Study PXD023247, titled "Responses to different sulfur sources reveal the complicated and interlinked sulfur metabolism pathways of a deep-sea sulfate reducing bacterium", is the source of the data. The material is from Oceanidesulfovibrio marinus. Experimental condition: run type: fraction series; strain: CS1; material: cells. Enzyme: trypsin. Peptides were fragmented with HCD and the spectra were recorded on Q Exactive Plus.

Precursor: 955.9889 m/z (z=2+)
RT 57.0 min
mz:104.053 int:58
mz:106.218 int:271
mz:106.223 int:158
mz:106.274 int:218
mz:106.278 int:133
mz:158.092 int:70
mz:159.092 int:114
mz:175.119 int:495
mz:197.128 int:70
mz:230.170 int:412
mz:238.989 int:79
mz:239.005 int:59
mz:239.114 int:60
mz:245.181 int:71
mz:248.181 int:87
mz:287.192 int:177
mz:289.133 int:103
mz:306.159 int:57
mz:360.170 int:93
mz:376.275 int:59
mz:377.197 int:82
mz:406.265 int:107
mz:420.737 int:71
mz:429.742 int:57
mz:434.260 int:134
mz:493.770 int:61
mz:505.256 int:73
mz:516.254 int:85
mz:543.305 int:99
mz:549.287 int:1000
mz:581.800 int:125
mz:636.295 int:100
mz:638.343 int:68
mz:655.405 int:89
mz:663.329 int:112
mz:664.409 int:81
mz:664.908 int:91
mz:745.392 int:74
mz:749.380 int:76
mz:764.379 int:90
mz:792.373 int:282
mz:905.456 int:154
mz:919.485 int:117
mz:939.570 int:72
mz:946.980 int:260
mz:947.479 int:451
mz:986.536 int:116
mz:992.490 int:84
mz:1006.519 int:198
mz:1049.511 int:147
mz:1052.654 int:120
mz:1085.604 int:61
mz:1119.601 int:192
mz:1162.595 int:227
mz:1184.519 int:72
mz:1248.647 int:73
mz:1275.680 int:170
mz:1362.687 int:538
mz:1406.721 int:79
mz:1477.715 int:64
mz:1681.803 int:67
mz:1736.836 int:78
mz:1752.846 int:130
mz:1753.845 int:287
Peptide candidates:
  [TMT6plex]-GFDNELSGLLMQAMR [near certain, 99%]
Modifications: a TMT 6/10/11-plex tag on the N-terminus; Mass error: +2.1 ppm; Share of listed intensity explained: 66%; Backbone bonds with an ion: 14 of 14; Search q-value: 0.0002; Measured neutral mass: 1909.963 Da; Residues whose order the peaks leave open: none
Peak labels:
immonium M: 104.053
y1-17: 158.092
y1: 175.119
intact tag: 230.170
b1: 287.192
y2-17: 289.133
y2: 306.159
y3-17: 360.170
y3: 377.197
a2: 406.265
b2: 434.260
y4: 505.256
b3: 549.287
y5: 636.295
b4: 663.329
y6: 749.380
a5: 764.379
b5: 792.373
b6: 905.456
y8: 919.485
precursor-18^2: 946.980
precursor-17^2: 947.479
b7: 992.490
y9: 1006.519
b8: 1049.511
y10: 1119.601
b9: 1162.595
y11: 1248.647
b10: 1275.680
y12: 1362.687
b11: 1406.721
y13: 1477.715